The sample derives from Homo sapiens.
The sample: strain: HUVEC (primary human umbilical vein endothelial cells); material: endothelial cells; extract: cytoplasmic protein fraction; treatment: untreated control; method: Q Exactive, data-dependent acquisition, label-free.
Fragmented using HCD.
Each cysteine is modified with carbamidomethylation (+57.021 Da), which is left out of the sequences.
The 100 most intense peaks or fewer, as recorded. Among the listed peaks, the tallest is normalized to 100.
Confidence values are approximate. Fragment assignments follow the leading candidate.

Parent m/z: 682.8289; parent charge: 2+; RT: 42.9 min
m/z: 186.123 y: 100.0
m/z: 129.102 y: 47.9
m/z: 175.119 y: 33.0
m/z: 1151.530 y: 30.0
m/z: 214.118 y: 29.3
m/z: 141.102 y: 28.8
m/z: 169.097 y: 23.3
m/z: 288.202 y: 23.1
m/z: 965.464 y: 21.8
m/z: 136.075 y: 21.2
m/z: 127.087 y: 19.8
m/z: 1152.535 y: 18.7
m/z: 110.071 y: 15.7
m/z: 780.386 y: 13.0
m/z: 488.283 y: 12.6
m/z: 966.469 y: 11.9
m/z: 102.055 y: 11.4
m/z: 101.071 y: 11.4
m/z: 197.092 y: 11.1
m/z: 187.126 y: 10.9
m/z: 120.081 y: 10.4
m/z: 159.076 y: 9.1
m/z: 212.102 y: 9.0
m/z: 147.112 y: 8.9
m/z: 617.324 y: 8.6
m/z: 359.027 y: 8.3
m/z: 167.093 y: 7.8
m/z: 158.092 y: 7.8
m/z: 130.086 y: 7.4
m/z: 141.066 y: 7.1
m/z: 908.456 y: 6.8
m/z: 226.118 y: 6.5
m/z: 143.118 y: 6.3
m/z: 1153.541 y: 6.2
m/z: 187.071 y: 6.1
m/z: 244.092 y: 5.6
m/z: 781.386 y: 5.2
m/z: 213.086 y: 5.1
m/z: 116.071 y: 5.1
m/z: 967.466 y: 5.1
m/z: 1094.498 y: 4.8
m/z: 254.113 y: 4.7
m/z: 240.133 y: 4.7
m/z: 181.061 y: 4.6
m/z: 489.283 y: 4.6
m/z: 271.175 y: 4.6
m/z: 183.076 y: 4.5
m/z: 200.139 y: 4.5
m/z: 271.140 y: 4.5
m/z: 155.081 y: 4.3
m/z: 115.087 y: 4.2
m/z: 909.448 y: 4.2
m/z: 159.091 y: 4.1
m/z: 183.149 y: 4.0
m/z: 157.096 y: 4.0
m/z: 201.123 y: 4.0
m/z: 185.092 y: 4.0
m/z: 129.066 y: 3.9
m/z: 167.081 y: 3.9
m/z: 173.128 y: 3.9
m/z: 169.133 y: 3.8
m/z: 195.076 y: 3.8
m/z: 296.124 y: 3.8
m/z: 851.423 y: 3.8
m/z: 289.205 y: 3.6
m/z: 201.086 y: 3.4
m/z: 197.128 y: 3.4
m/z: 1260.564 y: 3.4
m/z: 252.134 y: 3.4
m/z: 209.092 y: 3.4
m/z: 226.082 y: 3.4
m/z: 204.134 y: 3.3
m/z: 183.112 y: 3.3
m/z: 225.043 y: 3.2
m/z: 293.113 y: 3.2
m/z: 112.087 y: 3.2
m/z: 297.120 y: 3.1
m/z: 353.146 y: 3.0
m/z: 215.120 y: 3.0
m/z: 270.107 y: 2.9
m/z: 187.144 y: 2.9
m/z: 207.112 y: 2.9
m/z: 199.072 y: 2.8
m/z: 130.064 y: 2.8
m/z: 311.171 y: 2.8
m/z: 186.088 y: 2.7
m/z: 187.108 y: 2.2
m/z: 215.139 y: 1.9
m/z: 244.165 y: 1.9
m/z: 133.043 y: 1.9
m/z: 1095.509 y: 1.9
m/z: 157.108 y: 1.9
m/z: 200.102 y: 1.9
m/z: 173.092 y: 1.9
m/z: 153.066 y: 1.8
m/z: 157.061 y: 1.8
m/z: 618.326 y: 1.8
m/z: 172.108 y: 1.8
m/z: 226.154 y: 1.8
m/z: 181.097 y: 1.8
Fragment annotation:
y1 +R: 175.12
y2 +L: 288.20
y4 +AE: 488.28
y5 +E: 617.32
y6 +Y: 780.39
y7 +A: 851.42
y9 +GG: 965.46
y11 +GE: 1151.53
b2 +NV: 214.12
b3 +G: 271.14
y1-H2O: 157.11
y1-NH3: 158.09
y2-NH3: 271.18
b2-NH3: 197.09
b3-NH3: 254.11
a2: 186.12
GA-CO internal: 101.07
GA internal: 129.07
VG-CO internal: 129.10
VG internal: 157.10
GE-CO internal: 159.08
EA-CO internal: 173.09
EA-H2O internal: 183.08
GGA internal: 186.09
GE internal: 187.07
EA internal: 201.09
GEG-H2O internal: 226.08
GEG internal: 244.09
YE internal: 293.11
immonium E: 102.06
immonium R-NH3: 112.09
immonium Y: 136.08
a2 M+1: 187.13
b2 M+1: 215.12
y2 M+1: 289.21
y4 M+1: 489.28
y5 M+1: 618.33
y6 M+1: 781.39
y9 M+1: 966.47
y9 M+2: 967.47
y11 M+1: 1152.54
y11 M+2: 1153.54
Putative peptide: NVGEGGAYEAELR
ID confidence: high, 99%
Chemical formula: C57H89N17O22; Calculated mass: 1363.6368 Da; Organism: Homo sapiens; Order taken from the database: N1-V2, A10-E11